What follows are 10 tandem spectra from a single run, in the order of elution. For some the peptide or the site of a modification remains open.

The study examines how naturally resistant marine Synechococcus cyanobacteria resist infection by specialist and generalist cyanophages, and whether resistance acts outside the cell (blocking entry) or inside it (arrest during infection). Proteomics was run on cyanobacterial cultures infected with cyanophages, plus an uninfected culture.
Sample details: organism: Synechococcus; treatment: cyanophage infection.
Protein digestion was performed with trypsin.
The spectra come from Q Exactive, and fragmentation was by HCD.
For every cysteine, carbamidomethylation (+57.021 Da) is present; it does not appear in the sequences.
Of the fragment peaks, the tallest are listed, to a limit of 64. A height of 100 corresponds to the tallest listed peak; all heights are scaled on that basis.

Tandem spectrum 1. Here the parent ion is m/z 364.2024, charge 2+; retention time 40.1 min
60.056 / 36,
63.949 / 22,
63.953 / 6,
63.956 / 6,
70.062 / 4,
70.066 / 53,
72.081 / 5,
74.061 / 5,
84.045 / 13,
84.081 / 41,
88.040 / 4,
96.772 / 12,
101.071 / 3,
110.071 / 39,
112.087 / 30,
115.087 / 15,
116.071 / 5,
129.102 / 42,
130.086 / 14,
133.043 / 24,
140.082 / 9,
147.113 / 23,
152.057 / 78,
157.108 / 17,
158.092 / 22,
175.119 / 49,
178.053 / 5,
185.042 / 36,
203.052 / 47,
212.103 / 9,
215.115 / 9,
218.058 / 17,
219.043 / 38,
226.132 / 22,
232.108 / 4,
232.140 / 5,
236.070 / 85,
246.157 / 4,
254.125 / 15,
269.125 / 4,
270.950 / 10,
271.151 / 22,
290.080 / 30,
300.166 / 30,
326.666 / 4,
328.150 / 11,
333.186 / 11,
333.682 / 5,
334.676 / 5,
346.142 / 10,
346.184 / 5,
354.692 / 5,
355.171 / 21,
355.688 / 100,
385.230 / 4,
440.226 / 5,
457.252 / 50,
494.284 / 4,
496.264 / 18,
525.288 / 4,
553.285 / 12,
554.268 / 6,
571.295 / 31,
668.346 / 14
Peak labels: none
Shortlist: not identified

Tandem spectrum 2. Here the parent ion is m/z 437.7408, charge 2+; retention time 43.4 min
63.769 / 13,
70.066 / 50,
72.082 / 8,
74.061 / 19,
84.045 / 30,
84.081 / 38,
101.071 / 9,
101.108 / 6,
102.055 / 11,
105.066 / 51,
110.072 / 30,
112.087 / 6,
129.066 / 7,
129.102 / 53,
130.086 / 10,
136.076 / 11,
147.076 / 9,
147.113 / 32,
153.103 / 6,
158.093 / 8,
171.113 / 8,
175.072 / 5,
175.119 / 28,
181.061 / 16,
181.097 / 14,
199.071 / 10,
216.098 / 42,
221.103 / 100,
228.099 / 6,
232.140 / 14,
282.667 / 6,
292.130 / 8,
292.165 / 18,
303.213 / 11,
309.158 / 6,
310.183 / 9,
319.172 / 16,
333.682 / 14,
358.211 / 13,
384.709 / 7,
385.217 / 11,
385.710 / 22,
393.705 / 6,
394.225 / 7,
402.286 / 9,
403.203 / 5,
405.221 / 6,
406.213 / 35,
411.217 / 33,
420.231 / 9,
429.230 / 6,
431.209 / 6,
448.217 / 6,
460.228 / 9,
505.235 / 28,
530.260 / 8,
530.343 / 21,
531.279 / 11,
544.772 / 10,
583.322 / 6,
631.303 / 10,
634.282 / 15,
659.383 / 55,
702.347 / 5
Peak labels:
* 147.113 = y1 +K
* 303.213 = y2 +R
* 402.286 = y3 +V
* 530.343 = y4 +Q
* 659.383 = y5 +E
* 394.225 = y6 2+ +Q
* 216.098 = b2 +SQ
* 129.102 = y1-H2O
* 130.086 = y1-NH3
* 385.217 = y6-H2O 2+
* 385.710 = y6-NH3 2+
* 199.071 = b2-NH3
* 429.230 = parent-NH3 2+
* 72.082 = Imm-V
* 84.045 = Imm-E-H2O
* 84.081 = Imm-K-NH3
* 101.071 = Imm-Q
* 101.108 = Imm-K
* 102.055 = Imm-E
* 112.087 = Imm-R-NH3
Shortlist:
1. SQEQVRK (95%)
Molecular formula: C35H63N13O13 | Theoretical neutral mass: 873.4668 Da | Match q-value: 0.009

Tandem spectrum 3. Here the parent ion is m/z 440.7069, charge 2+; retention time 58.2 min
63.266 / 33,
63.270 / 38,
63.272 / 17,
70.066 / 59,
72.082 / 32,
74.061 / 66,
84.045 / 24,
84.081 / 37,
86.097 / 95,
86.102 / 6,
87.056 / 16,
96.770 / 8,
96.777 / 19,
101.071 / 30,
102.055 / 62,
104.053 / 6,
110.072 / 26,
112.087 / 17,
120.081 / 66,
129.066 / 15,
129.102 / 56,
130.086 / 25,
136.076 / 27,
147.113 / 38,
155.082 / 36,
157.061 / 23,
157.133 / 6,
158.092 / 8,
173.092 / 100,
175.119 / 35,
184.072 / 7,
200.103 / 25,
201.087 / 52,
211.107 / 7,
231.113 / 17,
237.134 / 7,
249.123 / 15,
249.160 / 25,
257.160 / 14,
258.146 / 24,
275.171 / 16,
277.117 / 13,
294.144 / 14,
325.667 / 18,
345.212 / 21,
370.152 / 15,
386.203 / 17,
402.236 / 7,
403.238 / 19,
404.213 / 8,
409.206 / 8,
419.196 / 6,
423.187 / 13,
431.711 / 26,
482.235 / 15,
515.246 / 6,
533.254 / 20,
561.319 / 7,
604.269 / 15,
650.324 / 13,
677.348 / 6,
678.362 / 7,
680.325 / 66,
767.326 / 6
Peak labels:
* 147.113 = y1 +K
* 275.171 = y2 +Q
* 404.213 = y3 +E
* 533.254 = y4 +E
* 680.325 = y5 +F
* 201.087 = b2 +AE
* 129.102 = y1-H2O
* 130.086 = y1-NH3
* 257.160 = y2-H2O
* 258.146 = y2-NH3
* 386.203 = y3-H2O
* 515.246 = y4-H2O
* 173.092 = a2
* 84.045 = Imm-E-H2O
* 84.081 = Imm-K-NH3
* 101.071 = Imm-Q
* 102.055 = Imm-E
* 120.081 = Imm-F
Shortlist:
1. AEFEEQK (90%)
Molecular formula: C38H57N9O15 | Theoretical neutral mass: 879.3974 Da | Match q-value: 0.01

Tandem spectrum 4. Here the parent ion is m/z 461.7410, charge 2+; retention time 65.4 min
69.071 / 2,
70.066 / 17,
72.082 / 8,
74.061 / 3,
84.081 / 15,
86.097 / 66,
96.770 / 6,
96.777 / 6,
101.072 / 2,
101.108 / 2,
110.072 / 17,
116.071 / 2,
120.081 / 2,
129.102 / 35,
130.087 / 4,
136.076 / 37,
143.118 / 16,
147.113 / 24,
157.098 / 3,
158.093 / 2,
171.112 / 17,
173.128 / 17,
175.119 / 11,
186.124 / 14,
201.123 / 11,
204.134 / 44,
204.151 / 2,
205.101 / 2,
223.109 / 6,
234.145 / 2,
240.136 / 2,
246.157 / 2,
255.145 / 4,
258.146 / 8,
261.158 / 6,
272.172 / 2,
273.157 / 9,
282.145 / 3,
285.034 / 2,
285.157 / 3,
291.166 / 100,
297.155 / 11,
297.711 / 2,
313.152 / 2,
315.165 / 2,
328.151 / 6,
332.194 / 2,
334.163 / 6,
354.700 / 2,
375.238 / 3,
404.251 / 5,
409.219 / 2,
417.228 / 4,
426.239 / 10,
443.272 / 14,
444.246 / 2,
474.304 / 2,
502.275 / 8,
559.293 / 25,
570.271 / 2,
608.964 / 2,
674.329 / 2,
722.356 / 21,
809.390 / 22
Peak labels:
* 175.119 = y1 +R
* 246.157 = y2 +A
* 502.275 = y5 +GAQ
* 559.293 = y6 +G
* 722.356 = y7 +Y
* 809.390 = y8 +S
* 201.123 = b2 +IS
* 158.093 = y1-NH3
* 173.128 = a2
* 86.097 = Imm-L/I
* 101.072 = Imm-Q
* 136.076 = Imm-Y
Shortlist:
1. ISYGGAQAR (85%)
Molecular formula: C39H63N13O13 | Theoretical neutral mass: 921.4668 Da | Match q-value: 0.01

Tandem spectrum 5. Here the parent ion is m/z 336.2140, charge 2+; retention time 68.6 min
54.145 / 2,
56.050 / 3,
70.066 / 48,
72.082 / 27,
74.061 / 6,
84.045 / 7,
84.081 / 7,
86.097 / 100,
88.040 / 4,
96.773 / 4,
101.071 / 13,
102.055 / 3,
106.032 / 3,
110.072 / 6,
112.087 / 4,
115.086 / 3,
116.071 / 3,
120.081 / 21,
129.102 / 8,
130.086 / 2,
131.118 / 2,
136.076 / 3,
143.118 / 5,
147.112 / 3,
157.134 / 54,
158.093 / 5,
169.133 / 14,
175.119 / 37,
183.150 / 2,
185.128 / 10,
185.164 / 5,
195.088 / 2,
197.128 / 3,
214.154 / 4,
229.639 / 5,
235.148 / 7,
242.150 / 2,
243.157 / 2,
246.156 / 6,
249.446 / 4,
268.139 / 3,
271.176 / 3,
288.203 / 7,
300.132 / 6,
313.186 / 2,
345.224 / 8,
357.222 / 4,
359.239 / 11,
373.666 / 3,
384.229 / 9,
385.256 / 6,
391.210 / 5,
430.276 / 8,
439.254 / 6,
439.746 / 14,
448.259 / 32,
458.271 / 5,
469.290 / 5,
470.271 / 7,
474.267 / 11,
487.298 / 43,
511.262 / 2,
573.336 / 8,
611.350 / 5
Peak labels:
* 175.119 = y1 +R
* 246.156 = y2 +A
* 359.239 = y3 +I
* 430.276 = y4 +A
* 487.298 = y5 +G
* 185.128 = b2 +IA
* 242.150 = b3 +G
* 313.186 = b4 +A
* 158.093 = y1-NH3
* 470.271 = y5-NH3
* 157.134 = a2
* 214.154 = a3
* 86.097 = Imm-L/I
* 112.087 = Imm-R-NH3
Shortlist:
1. IAGAIAR (65%)

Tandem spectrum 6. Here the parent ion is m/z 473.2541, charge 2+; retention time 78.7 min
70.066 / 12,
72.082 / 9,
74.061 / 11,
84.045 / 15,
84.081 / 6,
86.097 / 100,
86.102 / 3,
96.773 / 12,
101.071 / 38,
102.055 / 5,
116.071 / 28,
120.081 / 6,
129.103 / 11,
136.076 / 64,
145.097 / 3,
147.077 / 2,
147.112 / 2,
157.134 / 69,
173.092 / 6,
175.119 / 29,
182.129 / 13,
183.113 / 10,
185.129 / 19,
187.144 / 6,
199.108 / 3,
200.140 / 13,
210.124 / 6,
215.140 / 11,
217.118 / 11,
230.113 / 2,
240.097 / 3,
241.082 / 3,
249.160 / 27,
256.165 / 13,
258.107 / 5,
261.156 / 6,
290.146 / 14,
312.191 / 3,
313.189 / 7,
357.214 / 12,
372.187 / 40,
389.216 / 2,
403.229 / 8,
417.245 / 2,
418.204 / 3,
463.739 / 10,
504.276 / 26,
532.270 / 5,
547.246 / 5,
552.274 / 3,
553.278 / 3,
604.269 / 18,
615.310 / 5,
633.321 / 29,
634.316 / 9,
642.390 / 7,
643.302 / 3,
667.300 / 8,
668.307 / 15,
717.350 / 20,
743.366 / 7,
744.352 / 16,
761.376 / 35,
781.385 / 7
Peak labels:
* 175.119 = y1 +R
* 290.146 = y2 +D
* 403.229 = y3 +I
* 504.276 = y4 +T
* 633.321 = y5 +E
* 761.376 = y6 +Q
* 185.129 = b2 +AL
* 313.189 = b3 +Q
* 615.310 = y5-H2O
* 743.366 = y6-H2O
* 744.352 = y6-NH3
* 372.187 = y6-H2O 2+
* 157.134 = a2
* 187.144 = internal TI-CO
* 215.140 = internal TI
* 230.113 = internal QE-CO
* 240.097 = internal QE-H2O
* 258.107 = internal QE
* 74.061 = Imm-T
* 84.045 = Imm-E-H2O
* 86.097 = Imm-L/I
* 101.071 = Imm-Q
* 102.055 = Imm-E
Shortlist:
1. ALQETIDR (95%)
Molecular formula: C39H68N12O15 | Theoretical neutral mass: 944.4927 Da | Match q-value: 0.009

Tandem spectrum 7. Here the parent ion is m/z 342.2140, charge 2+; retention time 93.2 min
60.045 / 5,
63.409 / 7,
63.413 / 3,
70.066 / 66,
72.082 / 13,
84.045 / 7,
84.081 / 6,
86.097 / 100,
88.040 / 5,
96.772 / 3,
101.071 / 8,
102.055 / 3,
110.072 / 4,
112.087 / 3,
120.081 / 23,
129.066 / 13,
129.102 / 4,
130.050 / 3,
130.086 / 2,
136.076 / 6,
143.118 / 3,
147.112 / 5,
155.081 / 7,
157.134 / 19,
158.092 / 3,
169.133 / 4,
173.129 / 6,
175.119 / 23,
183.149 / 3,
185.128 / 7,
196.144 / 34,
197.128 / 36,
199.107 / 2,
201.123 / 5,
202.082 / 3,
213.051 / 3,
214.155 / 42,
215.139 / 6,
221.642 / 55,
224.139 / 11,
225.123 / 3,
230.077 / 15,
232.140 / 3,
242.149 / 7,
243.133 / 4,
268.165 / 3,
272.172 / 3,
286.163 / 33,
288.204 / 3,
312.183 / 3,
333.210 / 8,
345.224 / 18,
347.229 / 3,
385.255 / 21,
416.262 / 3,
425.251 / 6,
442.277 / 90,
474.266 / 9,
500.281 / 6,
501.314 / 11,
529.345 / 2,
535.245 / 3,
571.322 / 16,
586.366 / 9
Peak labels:
* 175.119 = y1 +R
* 232.140 = y2 +G
* 345.224 = y3 +L
* 416.262 = y4 +A
* 586.366 = y6 +VA
* 197.128 = b2 +PV
* 268.165 = b3 +A
* 158.092 = y1-NH3
* 169.133 = a2
* 333.210 = parent-H2O 2+
* 242.149 = internal VAA
* 70.066 = Imm-P
* 72.082 = Imm-V
* 86.097 = Imm-L/I
* 112.087 = Imm-R-NH3
Shortlist:
1. PVAALGR (65%)
2. PGLAVAR (10%)
The fragments do not clearly separate these candidates.

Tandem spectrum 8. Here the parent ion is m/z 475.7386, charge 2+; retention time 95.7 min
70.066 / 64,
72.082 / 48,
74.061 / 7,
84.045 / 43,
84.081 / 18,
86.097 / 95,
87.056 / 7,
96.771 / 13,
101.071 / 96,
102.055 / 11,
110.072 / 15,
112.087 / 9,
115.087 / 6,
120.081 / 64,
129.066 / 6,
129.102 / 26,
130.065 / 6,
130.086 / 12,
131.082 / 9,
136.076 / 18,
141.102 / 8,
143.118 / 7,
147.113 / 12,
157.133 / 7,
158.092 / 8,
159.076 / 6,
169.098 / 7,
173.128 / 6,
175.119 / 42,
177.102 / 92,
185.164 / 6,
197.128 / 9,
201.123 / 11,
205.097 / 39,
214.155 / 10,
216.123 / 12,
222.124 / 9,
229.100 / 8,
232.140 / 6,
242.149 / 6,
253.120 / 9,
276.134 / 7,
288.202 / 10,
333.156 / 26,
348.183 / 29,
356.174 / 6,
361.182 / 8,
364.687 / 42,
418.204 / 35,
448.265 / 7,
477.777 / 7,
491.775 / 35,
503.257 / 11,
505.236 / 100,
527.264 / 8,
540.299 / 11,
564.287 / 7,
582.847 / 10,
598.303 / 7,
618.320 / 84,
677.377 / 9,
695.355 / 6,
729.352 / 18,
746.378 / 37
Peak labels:
* 175.119 = y1 +R
* 361.182 = y3 +GE
* 418.204 = y4 +G
* 505.236 = y5 +S
* 253.120 = y5 2+
* 618.320 = y6 +L
* 746.378 = y7 +Q
* 205.097 = b2 +GF
* 333.156 = b3 +Q
* 158.092 = y1-NH3
* 729.352 = y7-NH3
* 364.687 = y7-H2O 2+
* 177.102 = a2
* 173.128 = internal LS-CO
* 201.123 = internal LS
* 214.155 = internal QL-CO
* 242.149 = internal QL
* 276.134 = internal FQ
* 84.045 = Imm-E-H2O
* 86.097 = Imm-L/I
* 101.071 = Imm-Q
* 102.055 = Imm-E
* 112.087 = Imm-R-NH3
* 120.081 = Imm-F
Shortlist:
1. GFQLSGGER (90%)
Molecular formula: C40H63N13O14 | Theoretical neutral mass: 949.4617 Da | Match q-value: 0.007

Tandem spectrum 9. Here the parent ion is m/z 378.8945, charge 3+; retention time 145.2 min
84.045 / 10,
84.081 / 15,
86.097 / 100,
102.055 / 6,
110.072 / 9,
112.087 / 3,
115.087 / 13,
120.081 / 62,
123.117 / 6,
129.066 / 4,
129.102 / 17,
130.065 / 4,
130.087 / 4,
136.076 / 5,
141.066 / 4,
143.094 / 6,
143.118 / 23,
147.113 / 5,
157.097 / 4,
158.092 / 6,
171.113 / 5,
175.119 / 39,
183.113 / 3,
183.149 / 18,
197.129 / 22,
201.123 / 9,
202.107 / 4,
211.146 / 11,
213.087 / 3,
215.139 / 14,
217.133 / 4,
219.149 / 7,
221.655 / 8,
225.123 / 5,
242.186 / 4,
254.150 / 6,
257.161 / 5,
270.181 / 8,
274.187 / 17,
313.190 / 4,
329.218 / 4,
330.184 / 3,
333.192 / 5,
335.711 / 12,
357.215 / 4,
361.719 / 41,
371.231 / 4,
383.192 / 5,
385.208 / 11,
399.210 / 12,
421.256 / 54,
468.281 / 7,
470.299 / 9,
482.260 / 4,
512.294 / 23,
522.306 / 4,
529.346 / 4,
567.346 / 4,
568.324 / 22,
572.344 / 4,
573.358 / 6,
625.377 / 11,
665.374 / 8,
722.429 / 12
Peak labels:
* 175.119 = y1 +R
* 399.210 = y3 +HS
* 512.294 = y4 +I
* 625.377 = y5 +L
* 313.190 = y5 2+
* 722.429 = y6 +P
* 361.719 = y6 2+
* 158.092 = y1-NH3
* 225.123 = b2-H2O
* 102.055 = a1
* 215.139 = a2
* 84.045 = Imm-E-H2O
* 86.097 = Imm-L/I
* 110.072 = Imm-H
* 112.087 = Imm-R-NH3
Shortlist:
1. ELGLPLIHSR (70%)

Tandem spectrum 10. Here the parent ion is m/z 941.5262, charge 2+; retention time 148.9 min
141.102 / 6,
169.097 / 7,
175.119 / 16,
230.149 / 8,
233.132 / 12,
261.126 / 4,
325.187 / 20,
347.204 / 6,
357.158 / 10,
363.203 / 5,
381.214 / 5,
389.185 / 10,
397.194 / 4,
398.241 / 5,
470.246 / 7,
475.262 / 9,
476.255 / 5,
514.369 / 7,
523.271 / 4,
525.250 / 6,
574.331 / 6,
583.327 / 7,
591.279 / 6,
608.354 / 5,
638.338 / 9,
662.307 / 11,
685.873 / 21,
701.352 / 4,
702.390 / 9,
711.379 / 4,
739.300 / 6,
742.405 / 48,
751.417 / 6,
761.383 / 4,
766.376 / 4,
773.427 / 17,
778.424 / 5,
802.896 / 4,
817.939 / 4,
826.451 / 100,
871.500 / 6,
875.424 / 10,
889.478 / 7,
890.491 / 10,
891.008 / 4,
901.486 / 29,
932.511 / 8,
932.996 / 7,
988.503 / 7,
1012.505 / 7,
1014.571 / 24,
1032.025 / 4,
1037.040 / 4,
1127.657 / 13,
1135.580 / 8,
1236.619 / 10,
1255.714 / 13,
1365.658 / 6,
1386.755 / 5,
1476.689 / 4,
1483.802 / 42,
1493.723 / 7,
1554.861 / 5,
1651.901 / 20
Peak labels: none
Shortlist: none found
Seems to contain ions of: M[+15.9949]IQQETFLNVADNSGAK, 2+, precursor 941.46. Ions: b2 261.126, b3 389.185, y7 662.307, y8 761.383, y9 875.424, y10 988.503, y11 1135.580, y12 1236.619, y13 1365.658, y14 1493.723